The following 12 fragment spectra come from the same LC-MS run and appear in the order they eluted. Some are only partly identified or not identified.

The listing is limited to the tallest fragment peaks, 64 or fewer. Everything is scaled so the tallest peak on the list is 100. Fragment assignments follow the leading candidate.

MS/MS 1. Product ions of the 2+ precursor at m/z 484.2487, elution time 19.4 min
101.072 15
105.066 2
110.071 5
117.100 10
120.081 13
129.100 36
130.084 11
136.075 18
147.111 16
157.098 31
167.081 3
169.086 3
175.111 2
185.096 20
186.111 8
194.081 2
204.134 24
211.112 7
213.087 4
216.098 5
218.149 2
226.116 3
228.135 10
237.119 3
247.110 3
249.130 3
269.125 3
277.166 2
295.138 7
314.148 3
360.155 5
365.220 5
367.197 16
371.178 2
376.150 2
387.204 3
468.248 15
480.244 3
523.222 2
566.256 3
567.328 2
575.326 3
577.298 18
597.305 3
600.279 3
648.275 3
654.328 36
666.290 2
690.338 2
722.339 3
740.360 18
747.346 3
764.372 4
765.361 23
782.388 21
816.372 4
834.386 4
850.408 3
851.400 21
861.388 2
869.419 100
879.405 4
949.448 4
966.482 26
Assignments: y1-H2O+ at 129.10, y7-NH3+ at 851.40, y6+ at 740.36, y5+ at 577.30, Y immonium at 136.08, y1+ at 147.11, Q immonium at 101.07, F immonium at 120.08, b2+ at 228.14, int(PDF) at 360.16, y3+ at 365.22, y4+ at 480.24, y7-H2O+ at 850.41, y2+ at 218.15, int(YPD) at 376.15, int(YPDF) at 523.22
Suggested sequence: VQYPDFAK
Probability correct: 99%
Calculated monoisotopic mass: 966.4811 Da; Intensity explained: 29%; Precursor neutral mass: 966.483 Da; Specificity: one end was not made by the enzyme

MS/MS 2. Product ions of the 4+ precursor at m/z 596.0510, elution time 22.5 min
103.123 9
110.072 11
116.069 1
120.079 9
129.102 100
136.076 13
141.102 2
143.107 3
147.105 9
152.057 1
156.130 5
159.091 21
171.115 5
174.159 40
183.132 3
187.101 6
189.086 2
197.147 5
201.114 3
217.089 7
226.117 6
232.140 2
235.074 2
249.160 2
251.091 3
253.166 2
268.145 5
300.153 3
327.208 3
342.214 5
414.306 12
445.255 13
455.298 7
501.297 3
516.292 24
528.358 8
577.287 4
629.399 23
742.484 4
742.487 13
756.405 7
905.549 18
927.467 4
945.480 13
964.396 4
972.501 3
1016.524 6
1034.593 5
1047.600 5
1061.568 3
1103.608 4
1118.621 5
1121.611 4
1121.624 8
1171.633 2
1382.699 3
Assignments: y1-H2O+ at 129.10, y5+ at 629.40, W immonium at 159.09, y7+ at 905.55, Y immonium at 136.08, y3+ at 414.31, y9+ at 1121.62, b4+ at 455.30, b6+ at 756.41, b2-NH3+ at 226.12, b3+ at 342.21, y8+ at 1034.59, y6+ at 742.48, y9-H2O+ at 1103.61, y11+ at 1382.70
Suggested sequence: KNVLWDENNM(ox)SEYLTNPK(me3)K
Probability correct: 80%
Not ruled out: KNVLWDENNM(ox)SEYLTNPKK(me3) (confidence 5%)
Precursor neutral mass: 2380.175 Da

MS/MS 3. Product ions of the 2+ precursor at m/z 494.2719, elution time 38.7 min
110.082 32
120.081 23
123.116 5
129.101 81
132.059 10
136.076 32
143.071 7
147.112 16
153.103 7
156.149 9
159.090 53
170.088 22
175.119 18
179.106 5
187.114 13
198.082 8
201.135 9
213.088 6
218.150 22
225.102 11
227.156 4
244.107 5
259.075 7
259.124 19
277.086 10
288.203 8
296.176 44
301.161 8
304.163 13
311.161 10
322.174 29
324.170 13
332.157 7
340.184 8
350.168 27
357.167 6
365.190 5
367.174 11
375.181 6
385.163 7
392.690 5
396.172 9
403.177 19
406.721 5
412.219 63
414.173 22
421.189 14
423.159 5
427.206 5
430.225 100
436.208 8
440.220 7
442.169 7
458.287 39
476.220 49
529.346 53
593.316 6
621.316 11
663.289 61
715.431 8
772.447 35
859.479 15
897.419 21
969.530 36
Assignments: y5+ at 529.35, W immonium at 159.09, y7+ at 772.45, y1+ at 175.12, y8+ at 859.48, y6+ at 715.43, y2+ at 288.20, b4-NH3+ at 442.17
Suggested sequence: QSGWAGILR
Probability correct: 95%
Calculated monoisotopic mass: 986.5298 Da; Intensity explained: 16%; Precursor neutral mass: 986.529 Da; Specificity: one end was not made by the enzyme

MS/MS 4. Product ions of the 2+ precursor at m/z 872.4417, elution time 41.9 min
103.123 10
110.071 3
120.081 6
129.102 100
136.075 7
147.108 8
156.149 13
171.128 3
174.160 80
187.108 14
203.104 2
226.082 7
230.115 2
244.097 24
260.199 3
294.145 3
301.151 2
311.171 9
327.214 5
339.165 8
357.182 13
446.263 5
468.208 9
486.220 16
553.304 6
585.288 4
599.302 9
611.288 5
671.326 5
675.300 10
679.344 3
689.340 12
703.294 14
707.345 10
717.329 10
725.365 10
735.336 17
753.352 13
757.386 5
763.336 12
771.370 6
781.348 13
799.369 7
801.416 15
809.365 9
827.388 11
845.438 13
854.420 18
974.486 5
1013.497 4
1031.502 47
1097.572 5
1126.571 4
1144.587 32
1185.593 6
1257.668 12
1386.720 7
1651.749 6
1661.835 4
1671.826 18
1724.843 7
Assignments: y1-H2O+ at 129.10, y10+ at 1031.50, y11+ at 1144.59, b2+ at 244.10, b4+ at 486.22, b3+ at 357.18, y8+ at 845.44, y6+ at 689.34, y12+ at 1257.67, b4-H2O+ at 468.21, b5+ at 599.30, b3-H2O+ at 339.17, y13+ at 1386.72, b2-H2O+ at 226.08, y6-H2O+ at 671.33, y9+ at 974.49, y4+ at 446.26, y10-H2O+ at 1013.50, y11-H2O+ at 1126.57, y2+ at 260.20
Suggested sequence: ENIEIIGEGVNEADLK isolated at M+1
Probability correct: 99%
Calculated monoisotopic mass: 1741.8734 Da; Intensity explained: 45%; Precursor neutral mass: 1742.869 Da (M+1 peak)

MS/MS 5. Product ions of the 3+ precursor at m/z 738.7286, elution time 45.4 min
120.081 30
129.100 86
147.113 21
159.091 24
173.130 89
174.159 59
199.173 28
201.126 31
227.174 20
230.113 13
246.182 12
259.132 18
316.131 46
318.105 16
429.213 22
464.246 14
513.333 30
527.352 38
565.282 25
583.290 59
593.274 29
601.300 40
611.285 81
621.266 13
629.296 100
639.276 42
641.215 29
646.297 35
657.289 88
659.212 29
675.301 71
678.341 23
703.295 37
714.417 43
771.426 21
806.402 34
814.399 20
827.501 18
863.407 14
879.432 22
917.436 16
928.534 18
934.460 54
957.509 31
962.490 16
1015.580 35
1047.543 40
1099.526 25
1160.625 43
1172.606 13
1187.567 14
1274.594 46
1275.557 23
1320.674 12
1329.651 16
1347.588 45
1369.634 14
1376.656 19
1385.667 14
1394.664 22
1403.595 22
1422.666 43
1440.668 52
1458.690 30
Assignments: y7+ at 714.42, y10+ at 1015.58, y5+ at 513.33, b11+ at 1099.53, y1+ at 147.11, b2+ at 227.17, b8+ at 814.40, y8+ at 827.50, b14-NH3+ at 1369.63, y2+ at 246.18
Suggested sequence: ILAGESDQLGDVSTLSNPGIVK isolated at M+1
Probability correct: 90%
Calculated monoisotopic mass: 2212.1587 Da; Intensity explained: 11%; Precursor neutral mass: 2213.164 Da (M+1 peak)

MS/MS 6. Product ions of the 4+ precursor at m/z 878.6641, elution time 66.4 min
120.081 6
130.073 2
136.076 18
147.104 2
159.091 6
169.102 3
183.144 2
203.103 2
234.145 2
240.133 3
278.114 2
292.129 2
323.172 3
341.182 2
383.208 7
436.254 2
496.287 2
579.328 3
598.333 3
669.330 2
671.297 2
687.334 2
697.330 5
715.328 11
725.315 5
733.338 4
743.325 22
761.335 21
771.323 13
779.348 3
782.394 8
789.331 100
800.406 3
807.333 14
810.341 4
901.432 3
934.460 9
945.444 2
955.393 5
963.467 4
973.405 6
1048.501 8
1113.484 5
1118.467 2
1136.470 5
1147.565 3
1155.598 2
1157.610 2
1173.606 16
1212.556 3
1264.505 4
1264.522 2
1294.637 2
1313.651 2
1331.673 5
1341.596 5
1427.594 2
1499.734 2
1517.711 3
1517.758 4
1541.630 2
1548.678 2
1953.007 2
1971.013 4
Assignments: Y immonium at 136.08, y10+ at 1173.61, b11++ at 771.32, y7-H2O+ at 782.39, W immonium at 159.09, b7+ at 973.41, b8+ at 1136.47, b7-H2O+ at 955.39, y12+ at 1331.67, y8+ at 963.47, b6+ at 810.34, y18+ at 1971.01, y13+ at 1517.76, y23+++ at 901.43, y6+ at 598.33, y7+ at 800.41, int(PAA) at 240.13, b11+ at 1541.63, y13-H2O+ at 1499.73, int(PAAT) at 341.18, y2+ at 234.15, y18-H2O+ at 1953.01, b8-H2O+ at 1118.47, b9+ at 1264.52, y10-H2O+ at 1155.60, b10+ at 1427.59, y12-H2O+ at 1313.65
Suggested sequence: EEDWHLYYQYNPAATIWGTPLYW(ox)GHAVSK
Probability correct: 40%
Precursor neutral mass: 3510.627 Da

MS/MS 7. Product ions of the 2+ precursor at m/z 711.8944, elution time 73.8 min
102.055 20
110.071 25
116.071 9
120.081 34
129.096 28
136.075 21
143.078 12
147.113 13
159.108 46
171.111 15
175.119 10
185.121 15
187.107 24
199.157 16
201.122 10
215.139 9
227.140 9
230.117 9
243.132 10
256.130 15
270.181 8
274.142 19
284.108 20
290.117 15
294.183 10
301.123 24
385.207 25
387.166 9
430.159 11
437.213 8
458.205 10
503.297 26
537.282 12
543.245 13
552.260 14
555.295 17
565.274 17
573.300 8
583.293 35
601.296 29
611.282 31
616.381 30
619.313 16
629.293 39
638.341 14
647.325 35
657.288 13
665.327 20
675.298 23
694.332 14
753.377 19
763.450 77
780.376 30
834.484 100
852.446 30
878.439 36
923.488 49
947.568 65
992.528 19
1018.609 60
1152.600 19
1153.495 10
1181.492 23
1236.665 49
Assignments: y8+ at 834.48, y7+ at 763.45, y9+ at 947.57, y10+ at 1018.61, y12+ at 1236.67, F immonium at 120.08, y6+ at 616.38, y5+ at 503.30, b2+ at 187.11, b3+ at 274.14, b3-H2O+ at 256.13, int(SMA) at 290.12, y1+ at 175.12, b5-H2O+ at 458.21, b4-H2O+ at 387.17
Suggested sequence: SVSMALAFLSLGAR
Probability correct: 99%
Calculated monoisotopic mass: 1421.7701 Da; Intensity explained: 36%; Precursor neutral mass: 1421.774 Da; Specificity: one end was not made by the enzyme

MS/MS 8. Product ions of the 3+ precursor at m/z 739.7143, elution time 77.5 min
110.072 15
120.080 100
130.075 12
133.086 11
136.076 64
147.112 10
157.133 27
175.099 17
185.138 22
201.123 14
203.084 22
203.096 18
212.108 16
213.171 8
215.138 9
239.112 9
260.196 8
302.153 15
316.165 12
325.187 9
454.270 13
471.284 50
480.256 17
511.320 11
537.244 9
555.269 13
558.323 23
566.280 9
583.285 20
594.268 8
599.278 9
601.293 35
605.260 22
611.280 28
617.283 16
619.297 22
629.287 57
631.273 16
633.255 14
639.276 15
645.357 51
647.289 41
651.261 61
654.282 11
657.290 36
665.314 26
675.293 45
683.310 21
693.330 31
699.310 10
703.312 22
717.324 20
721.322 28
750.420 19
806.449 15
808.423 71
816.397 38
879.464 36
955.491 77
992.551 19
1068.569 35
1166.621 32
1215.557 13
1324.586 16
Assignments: F immonium at 120.08, y8+ at 955.49, y7+ at 808.42, Y immonium at 136.08, y6+ at 645.36, b8+ at 816.40, y9+ at 1068.57, y5+ at 558.32, b2+ at 203.08, b7+ at 717.32, b3+ at 302.15, y4-NH3+ at 454.27, y1+ at 147.11, b7-H2O+ at 699.31, int(PNL) at 325.19, y2+ at 260.20
Suggested sequence: MAVAESQVFSVLFYSSPNLK
Probability correct: 99%
Calculated monoisotopic mass: 2216.1187 Da; Intensity explained: 35%; Precursor neutral mass: 2216.121 Da; Specificity: one end was not made by the enzyme

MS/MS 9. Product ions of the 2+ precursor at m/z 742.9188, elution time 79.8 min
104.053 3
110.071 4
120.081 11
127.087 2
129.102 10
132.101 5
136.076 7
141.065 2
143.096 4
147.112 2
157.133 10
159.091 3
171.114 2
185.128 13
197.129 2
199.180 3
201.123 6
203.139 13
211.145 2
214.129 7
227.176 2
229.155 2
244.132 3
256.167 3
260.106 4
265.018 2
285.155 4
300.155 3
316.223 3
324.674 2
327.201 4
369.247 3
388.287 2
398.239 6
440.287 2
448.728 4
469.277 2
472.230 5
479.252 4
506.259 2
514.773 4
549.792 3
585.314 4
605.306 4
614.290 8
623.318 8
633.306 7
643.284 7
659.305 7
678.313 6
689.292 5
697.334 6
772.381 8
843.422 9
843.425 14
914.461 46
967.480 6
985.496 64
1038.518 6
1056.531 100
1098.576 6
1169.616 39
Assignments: b11+ at 1056.53, b10+ at 985.50, b9+ at 914.46, b12+ at 1169.62, y2-H2O+ at 185.13, y2+ at 203.14, b8+ at 843.42, b7+ at 772.38, b6+ at 659.31, b11-H2O+ at 1038.52, b10-H2O+ at 967.48, y1+ at 132.10, int(ALAA) at 327.20, b12++ at 585.31, b9-H2O++ at 448.73, int(AAAA) at 285.16, y3+ at 316.22, int(AALL) at 369.25, int(ALA) at 256.17, int(LL-CO) at 199.18, b2+ at 244.13, int(LL) at 227.18
Suggested sequence: DKDTQALAAAALLAL
Probability correct: 99%
Calculated monoisotopic mass: 1483.8246 Da; Intensity explained: 64%; Precursor neutral mass: 1483.823 Da; Specificity: one end was not made by the enzyme

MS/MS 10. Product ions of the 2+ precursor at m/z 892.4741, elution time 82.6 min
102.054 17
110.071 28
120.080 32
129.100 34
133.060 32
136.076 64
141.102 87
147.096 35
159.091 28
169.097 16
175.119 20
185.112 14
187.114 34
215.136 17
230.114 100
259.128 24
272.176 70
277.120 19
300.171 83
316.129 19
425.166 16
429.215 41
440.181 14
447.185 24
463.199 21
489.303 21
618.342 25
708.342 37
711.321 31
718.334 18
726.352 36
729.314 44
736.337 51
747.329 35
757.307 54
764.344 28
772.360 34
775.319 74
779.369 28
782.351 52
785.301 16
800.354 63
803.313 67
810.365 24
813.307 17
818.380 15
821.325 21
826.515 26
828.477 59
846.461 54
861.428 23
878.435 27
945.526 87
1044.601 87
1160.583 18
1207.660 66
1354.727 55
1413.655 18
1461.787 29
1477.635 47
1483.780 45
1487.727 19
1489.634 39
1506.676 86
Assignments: y8+ at 945.53, y9+ at 1044.60, b2+ at 300.17, a2+ at 272.18, y10+ at 1207.66, Y immonium at 136.08, y11+ at 1354.73, y7+ at 846.46, y12+ at 1483.78, b3+ at 429.22, F immonium at 120.08, W immonium at 159.09, y5+ at 618.34, y4+ at 489.30, int(WEF) at 463.20, E immonium at 102.05, int(EFY) at 440.18
Suggested sequence: LWEFYVVDIEQTLK isolated at M+1
Probability correct: 99%
Calculated monoisotopic mass: 1781.9240 Da; Intensity explained: 33%; Precursor neutral mass: 1782.934 Da (M+1 peak)

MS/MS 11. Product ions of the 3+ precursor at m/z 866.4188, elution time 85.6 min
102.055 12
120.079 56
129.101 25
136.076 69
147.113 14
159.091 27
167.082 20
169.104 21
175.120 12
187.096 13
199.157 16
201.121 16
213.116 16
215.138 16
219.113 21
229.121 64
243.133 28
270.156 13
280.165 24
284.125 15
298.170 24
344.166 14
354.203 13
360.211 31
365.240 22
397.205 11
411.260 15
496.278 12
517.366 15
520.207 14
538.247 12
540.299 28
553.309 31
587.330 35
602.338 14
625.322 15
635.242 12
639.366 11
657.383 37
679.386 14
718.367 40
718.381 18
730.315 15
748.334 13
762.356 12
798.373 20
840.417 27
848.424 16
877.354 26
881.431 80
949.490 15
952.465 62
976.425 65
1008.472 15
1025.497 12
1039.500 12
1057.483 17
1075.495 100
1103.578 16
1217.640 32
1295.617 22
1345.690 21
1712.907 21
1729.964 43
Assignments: y8+ at 881.43, Y immonium at 136.08, y9+ at 952.47, F immonium at 120.08, y7+ at 718.37, y6+ at 587.33, y12+ at 1295.62, b7+ at 798.37, b9-NH3+ at 1008.47, b5-H2O+ at 520.21, y1+ at 175.12, E immonium at 102.06, b9+ at 1025.50
Suggested sequence: TGSYEFILNYIDDLAYMNIGAGR isolated at M+1
Probability correct: 90%
Calculated monoisotopic mass: 2595.2315 Da; Intensity explained: 28%; Precursor neutral mass: 2596.235 Da (M+1 peak)

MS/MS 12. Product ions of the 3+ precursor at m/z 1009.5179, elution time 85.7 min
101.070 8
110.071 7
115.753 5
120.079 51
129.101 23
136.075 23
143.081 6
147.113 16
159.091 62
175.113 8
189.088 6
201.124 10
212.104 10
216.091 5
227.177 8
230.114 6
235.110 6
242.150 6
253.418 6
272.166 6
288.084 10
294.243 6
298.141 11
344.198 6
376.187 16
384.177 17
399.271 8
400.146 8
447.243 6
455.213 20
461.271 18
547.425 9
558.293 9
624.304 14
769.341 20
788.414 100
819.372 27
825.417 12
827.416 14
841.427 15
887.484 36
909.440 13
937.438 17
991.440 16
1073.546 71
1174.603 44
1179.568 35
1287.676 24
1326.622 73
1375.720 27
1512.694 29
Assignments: y7+ at 788.41, b13+ at 1326.62, y10+ at 1073.55, W immonium at 159.09, F immonium at 120.08, y11+ at 1174.60, y8+ at 887.48, b12+ at 1179.57, b14+ at 1512.69, y25-H2O++ at 1375.72, y12+ at 1287.68, y1-H2O+ at 129.10, b8+ at 769.34, int(DEPL) at 455.21, y4+ at 461.27, y1+ at 147.11, int(PEA) at 298.14, int(DGD) at 288.08, int(PEAIF) at 558.29, Q immonium at 101.07, int(LL) at 227.18, a3+ at 230.11, b2+ at 143.08
Suggested sequence: AADGDEPLPEAIFWLLLTGEVPTESQVK isolated at M+1
Probability correct: 90%
Calculated monoisotopic mass: 3024.5332 Da; Intensity explained: 70%; Precursor neutral mass: 3025.532 Da (M+1 peak)

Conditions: Proteins were cut into peptides with trypsin.